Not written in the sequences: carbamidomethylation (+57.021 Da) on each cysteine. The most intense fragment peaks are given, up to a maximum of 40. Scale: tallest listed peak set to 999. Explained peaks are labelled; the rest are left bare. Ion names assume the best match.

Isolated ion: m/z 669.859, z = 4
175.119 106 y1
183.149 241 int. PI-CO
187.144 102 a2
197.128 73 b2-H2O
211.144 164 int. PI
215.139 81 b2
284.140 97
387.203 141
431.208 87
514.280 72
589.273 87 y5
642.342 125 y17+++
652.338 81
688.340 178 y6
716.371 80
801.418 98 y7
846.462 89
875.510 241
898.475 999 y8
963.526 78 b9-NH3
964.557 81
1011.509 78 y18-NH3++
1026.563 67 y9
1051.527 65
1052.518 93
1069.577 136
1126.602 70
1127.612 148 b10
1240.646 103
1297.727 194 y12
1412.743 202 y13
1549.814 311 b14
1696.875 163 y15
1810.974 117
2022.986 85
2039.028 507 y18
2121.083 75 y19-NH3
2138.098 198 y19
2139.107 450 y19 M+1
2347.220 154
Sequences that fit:
  ITNPIVNDLFHDGLTKPLVNNADR (confidence 99%)
Modified residues: none
Elemental formula: C118H190N34O37
Theoretical neutral mass: 2675.4031 Da
Bonds covered: 15 of 23
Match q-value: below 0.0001
Protein match: Amine oxidase domain-containing protein (g.27989, A0A1B6H337)
Position in protein: 146-169
Observed mass: 2675.407 Da
Order taken from the database: I1-T2, N3-I5, D8-L9, G13-L14, N20-D23

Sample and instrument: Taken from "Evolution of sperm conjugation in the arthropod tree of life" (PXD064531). The sample: organism: Cuerna striata; material: spermatostyles (pooled from several males); extract: SDS-PAGE gel slice, in-gel tryptic digest; fraction: gel slice 3. Proteolytic enzyme: trypsin. MS/MS acquired on Orbitrap Fusion Lumos.